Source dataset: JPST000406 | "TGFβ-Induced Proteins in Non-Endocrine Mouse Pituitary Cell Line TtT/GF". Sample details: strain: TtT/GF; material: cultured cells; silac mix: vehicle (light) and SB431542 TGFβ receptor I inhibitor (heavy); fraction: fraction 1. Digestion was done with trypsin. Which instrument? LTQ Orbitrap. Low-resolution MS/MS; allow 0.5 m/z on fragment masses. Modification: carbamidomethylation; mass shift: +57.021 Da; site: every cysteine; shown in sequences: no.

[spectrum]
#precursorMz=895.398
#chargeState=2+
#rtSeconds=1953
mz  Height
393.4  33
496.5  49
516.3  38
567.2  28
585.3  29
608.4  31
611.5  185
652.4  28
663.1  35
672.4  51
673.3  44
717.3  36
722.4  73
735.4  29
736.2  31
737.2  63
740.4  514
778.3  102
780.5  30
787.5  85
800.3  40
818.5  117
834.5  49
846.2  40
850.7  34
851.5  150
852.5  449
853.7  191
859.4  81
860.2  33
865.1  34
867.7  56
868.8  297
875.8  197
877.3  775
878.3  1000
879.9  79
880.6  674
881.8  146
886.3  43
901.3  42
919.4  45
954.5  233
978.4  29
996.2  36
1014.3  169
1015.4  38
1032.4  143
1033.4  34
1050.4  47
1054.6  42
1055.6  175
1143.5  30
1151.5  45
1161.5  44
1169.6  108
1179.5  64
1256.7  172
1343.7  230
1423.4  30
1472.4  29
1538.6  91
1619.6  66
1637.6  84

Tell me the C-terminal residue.
Lysine, i.e. K.

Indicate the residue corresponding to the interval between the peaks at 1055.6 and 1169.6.
The two peaks differ by 114.0; this matches asparagine (N), residue mass 114.0.

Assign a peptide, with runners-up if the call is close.
ESTESSNTTIEDEDVK(+6)
Assignment confidence: 0.99
Alternatives: none

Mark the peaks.
516.3 b5-H2O
585.3 y10^2+
611.5 y5
672.4 y12^2+
717.3 b7-H2O
722.4 y6-H2O
735.4 b7
740.4 y6
778.3 y14-H2O^2+
787.5 y14^2+
818.5 b8-H2O
919.4 b9-H2O
954.5 y8
1032.4 b10-H2O
1050.4 b10
1055.6 y9
1161.5 b11-H2O
1169.6 y10
1179.5 b11
1256.7 y11
1343.7 y12
1538.6 b14
1637.6 b15